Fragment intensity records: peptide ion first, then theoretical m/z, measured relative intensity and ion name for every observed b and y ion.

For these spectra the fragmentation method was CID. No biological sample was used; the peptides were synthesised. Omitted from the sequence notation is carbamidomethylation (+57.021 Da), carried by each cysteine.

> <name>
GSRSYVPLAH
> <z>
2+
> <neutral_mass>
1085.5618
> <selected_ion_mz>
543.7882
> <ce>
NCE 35
    931.50(100.00) b9
    650.33(60.01) b6
    437.25(39.99) y4
    860.46(35.01) b8
    227.11(13.00) y2
    374.19(10.00) b7^2
    156.08(8.00) y1
    466.25(6.00) b9^2
    430.73(5.00) b8^2
    536.32(2.00) y5
    551.26(2.00) b5
    747.38(2.00) b7
    340.20(1.00) y3
$$$$

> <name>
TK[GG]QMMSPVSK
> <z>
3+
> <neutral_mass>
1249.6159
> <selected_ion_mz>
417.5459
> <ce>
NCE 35
    517.30(100.00) y5
    367.67(56.98) b5^2
    430.27(46.00) y4
    411.19(37.99) b6^2
    603.29(22.00) b4
    648.34(20.00) y6
    215.64(18.01) y4^2
    259.15(17.00) y5^2
    302.15(13.00) b4^2
    344.19(13.00) b2
    552.76(12.00) b9^2
    472.25(11.00) b3
    390.19(10.00) y7^2
    734.33(8.00) b5
    324.67(6.00) y6^2
    454.22(6.00) y8^2
    236.63(5.00) b3^2
    333.21(5.00) y3
    234.14(4.00) y2
    821.36(4.00) b6
    147.11(3.00) y1
    459.71(2.00) b7^2
    509.25(2.00) b8^2
    575.29(2.00) y9^2
    779.38(2.00) y7
$$$$

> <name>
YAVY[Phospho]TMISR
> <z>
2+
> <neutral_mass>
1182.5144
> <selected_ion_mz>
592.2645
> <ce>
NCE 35
    475.21(100.00) y7^2
    850.35(46.00) y6
    949.42(41.99) y7
    577.21(32.01) b4
    607.32(21.00) y5
    235.11(20.00) b2
    375.24(17.00) y3
    262.15(15.00) y2
    506.28(15.00) y4
    510.73(15.00) y8^2
    922.38(13.00) b7
    175.12(7.00) y1
    334.18(7.00) b3
    809.29(7.00) b6
    678.25(6.00) b5
    1009.41(5.00) b8
    1020.46(5.00) y8
    304.17(2.00) y5^2
$$$$

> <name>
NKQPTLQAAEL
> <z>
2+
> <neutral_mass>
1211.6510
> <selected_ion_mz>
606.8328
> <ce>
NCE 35
    541.29(100.00) b10^2
    842.46(47.00) y8
    952.52(37.99) b9
    243.15(33.01) b2
    970.52(32.01) y9
    371.20(30.00) b3
    531.28(30.00) y5
    682.39(26.00) b6
    810.45(26.00) b7
    881.48(13.00) b8
    403.22(11.00) y4
    644.36(9.00) y6
    441.25(8.00) b8^2
    468.26(8.00) b4
    549.81(8.00) y10^2
    261.14(7.00) y2
    569.30(6.00) b5
    332.18(5.00) y3
    476.76(4.00) b9^2
    745.41(3.00) y7
    1081.56(3.00) b10
    341.70(1.00) b6^2
$$$$

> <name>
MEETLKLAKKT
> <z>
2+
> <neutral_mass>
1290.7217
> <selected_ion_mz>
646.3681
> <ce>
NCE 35
    586.84(100.00) b10^2
    516.33(64.99) y9^2
    688.47(64.99) y6
    1031.65(52.00) y9
    376.26(18.01) y3
    261.09(15.00) b2
    491.18(15.00) b4
    916.48(14.00) b8
    604.26(13.00) b5
    344.74(7.00) y6^2
    458.74(5.00) b8^2
    522.79(3.00) b9^2
    401.28(2.00) y7^2
    423.23(2.00) b7^2
    366.68(1.00) b6^2
    390.13(1.00) b3
    451.81(1.00) y8^2
    560.38(1.00) y5
    1172.67(1.00) b10
$$$$

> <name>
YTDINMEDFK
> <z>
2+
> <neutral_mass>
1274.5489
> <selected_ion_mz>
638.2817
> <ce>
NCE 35
    1011.45(100.00) y8
    783.33(73.00) y6
    265.12(18.99) b2
    380.15(18.99) b3
    896.42(18.99) y7
    982.38(18.99) b8
    294.18(17.00) y2
    538.25(16.00) y4
    669.29(15.00) y5
    1112.49(13.00) y9
    493.23(12.00) b4
    409.21(10.00) y3
    607.27(8.00) b5
    738.31(5.00) b6
    556.75(4.00) y9^2
    867.36(4.00) b7
    1129.45(3.00) b9
    506.23(1.00) y8^2
$$$$

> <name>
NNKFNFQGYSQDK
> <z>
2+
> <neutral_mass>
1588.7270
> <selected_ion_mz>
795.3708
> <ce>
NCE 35
    1233.55(100.00) y10
    697.32(68.02) y6
    1086.49(60.01) y9
    738.35(50.98) y12^2
    477.23(46.00) y4
    357.19(39.99) b3
    972.44(38.99) y8
    504.26(32.01) b4
    893.43(26.00) b7
    1113.51(24.00) b9
    825.37(23.00) y7
    765.37(17.00) b6
    640.29(13.00) y5
    618.30(10.00) b5
    600.78(8.00) b10^2
    1443.63(8.00) b12
    262.14(7.00) y2
    390.20(7.00) y3
    486.72(7.00) y8^2
    1328.60(6.00) b11
    1200.54(5.00) b10
    681.33(4.00) y11^2
    950.45(4.00) b8
    722.32(3.00) b12^2
    617.28(2.00) y10^2
    447.22(1.00) b7^2
    543.75(1.00) y9^2
$$$$

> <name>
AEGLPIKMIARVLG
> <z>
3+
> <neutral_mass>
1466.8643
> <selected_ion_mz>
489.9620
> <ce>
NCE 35
    634.40(100.00) y12^2
    355.22(45.00) b7^2
    549.35(39.99) y10^2
    468.25(35.01) b5
    515.33(16.00) y5
    201.09(13.00) b2
    444.29(12.00) y4
    477.28(12.00) b9^2
    371.19(10.00) b4
    698.92(10.00) y13^2
    258.11(7.00) b3
    314.71(5.00) y6^2
    420.74(5.00) b8^2
    640.38(5.00) b12^2
    696.92(5.00) b13^2
    605.89(4.00) y11^2
    628.41(4.00) y6
    709.42(4.00) b7
    840.46(4.00) b8
    189.12(3.00) y2
    759.45(3.00) y7
    512.80(2.00) b10^2
    581.33(2.00) b6
    590.85(2.00) b11^2
$$$$

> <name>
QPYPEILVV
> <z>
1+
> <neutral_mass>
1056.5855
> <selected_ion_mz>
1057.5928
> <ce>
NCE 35
    940.51(100.00) b8
    841.45(45.65) b7
    669.42(39.14) y6
    832.48(21.74) y7
    728.36(19.57) b6
    389.18(4.35) b3
    615.28(4.35) b5
    929.53(2.17) y8
$$$$

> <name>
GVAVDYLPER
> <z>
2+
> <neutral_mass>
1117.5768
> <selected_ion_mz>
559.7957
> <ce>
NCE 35
    792.39(100.00) y6
    401.21(91.02) y3
    718.38(71.00) b7
    514.30(36.01) y4
    481.75(35.01) y8^2
    677.36(33.01) y5
    891.46(29.00) y7
    327.20(25.00) b4
    605.29(24.00) b6
    228.13(21.00) b3
    962.49(20.00) y8
    442.23(17.00) b5
    446.23(4.00) y7^2
    531.28(4.00) y9^2
    944.47(3.00) b9
    175.12(1.00) y1
    396.70(1.00) y6^2
    815.43(1.00) b8
$$$$